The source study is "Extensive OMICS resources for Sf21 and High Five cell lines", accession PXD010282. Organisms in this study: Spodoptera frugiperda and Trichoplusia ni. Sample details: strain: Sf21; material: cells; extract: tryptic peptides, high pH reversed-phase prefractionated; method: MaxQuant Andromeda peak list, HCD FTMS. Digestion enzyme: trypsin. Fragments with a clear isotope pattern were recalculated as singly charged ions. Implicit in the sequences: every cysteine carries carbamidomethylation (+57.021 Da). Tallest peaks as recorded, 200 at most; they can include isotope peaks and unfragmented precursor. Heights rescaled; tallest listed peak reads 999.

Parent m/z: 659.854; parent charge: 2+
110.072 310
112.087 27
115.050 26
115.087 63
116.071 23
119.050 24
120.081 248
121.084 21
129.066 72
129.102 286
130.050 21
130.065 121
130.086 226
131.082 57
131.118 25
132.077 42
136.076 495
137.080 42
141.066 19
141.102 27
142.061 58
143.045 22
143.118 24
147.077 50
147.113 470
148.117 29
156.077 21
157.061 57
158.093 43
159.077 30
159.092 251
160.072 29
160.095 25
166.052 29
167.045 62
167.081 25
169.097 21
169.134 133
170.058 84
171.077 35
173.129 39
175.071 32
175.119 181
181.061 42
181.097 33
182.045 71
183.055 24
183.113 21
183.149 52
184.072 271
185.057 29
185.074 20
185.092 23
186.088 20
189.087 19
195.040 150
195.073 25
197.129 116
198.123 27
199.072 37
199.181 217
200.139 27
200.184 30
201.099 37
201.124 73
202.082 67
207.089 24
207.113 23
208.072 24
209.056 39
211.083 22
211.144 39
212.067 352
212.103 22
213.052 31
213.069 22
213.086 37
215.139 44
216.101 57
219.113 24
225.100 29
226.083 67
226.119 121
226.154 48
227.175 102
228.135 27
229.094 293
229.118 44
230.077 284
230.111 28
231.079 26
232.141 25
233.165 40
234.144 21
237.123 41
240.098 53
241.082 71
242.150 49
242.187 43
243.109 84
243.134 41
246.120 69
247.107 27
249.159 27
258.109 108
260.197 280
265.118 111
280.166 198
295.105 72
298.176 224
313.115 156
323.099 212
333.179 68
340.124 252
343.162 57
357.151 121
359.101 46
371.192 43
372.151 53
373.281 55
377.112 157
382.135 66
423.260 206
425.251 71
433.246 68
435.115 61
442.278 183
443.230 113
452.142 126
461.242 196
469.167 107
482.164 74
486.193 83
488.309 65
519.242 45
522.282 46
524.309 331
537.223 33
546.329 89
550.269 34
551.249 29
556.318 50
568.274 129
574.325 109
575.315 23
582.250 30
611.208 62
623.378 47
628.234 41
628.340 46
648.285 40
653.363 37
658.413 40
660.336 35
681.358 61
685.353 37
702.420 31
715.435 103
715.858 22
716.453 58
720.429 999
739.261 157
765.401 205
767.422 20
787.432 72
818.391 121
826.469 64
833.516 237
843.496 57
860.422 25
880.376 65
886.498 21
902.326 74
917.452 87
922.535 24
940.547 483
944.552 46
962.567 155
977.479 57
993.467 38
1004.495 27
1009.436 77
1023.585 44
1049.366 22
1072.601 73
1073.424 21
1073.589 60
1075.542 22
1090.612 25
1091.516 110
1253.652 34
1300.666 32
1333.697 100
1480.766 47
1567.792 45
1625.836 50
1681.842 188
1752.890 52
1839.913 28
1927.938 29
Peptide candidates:
  NNQELPVTYLK | high
Backbone bonds with an ion: 9 of 10 | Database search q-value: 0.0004 | Measured neutral mass: 1317.693 Da
Assigned peaks:
mz,ion
129.102,y_1-H2O
130.086,y_1-NH3
136.076,imm(Y)
137.080,imm(Y) iso1
147.113,y_1
148.117,y_1 iso1
201.099,a_2
211.083,b_2-H2O
212.067,b_2-NH3
213.069,b_2-NH3 iso1
229.094,b_2
242.187,y_2-H2O
260.197,y_2
280.166,int(PVT-H2O)
298.176,int(PVT)
340.124,b_3-NH3
357.151,b_3
371.192,int(QEL)
372.151,int(NQE)
423.260,y_3
461.242,int(PVTY)
469.167,b_4-NH3
486.193,b_4
524.309,y_4
574.325,int(PVTYL)
582.250,b_5-NH3
623.378,y_5
702.420,y_6-H2O
720.429,y_6
833.516,y_7
944.552,y_8-H2O
962.567,y_8
1072.601,y_9-H2O
1073.589,y_9-NH3
1090.612,y_9